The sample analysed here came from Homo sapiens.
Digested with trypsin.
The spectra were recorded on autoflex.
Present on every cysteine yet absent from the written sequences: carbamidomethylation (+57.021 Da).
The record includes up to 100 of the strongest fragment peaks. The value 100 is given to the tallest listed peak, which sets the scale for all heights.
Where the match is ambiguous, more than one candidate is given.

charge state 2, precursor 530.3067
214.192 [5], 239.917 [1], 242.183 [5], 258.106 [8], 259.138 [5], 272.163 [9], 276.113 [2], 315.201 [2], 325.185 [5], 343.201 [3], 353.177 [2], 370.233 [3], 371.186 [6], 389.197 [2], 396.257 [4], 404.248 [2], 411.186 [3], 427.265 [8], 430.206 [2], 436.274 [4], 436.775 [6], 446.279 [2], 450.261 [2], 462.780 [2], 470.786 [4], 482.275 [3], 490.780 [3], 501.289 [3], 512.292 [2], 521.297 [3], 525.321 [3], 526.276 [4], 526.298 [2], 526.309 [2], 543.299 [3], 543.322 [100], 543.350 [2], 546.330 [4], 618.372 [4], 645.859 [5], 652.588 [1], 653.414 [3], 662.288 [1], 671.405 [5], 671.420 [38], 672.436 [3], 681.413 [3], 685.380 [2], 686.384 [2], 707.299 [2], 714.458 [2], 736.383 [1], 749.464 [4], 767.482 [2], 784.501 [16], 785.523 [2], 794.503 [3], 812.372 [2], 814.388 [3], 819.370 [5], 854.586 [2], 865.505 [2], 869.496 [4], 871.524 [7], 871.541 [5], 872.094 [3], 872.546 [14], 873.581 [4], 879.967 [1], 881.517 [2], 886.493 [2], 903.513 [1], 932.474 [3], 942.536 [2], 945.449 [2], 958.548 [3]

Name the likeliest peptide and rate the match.
TSSLKPAVTR
Reliability: 0.99

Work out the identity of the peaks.
b3-H2O = 258.106; y2-NH3 = 259.138; y5^2 = 272.163; b7^2 = 343.201; b4-H2O = 371.186; b4 = 389.197; internal KPAV = 396.257; y8-H2O^2 = 427.265; y8^2 = 436.274; y4 = 446.279; y9-H2O^2 = 470.786; prec-H2O^2 = 521.297; y5-H2O = 525.321; y5-NH3 = 526.298; y5 = 543.322; y6-H2O = 653.414; y6 = 671.420; b7 = 685.380; y7-NH3 = 767.482; y7 = 784.501; y8 = 871.541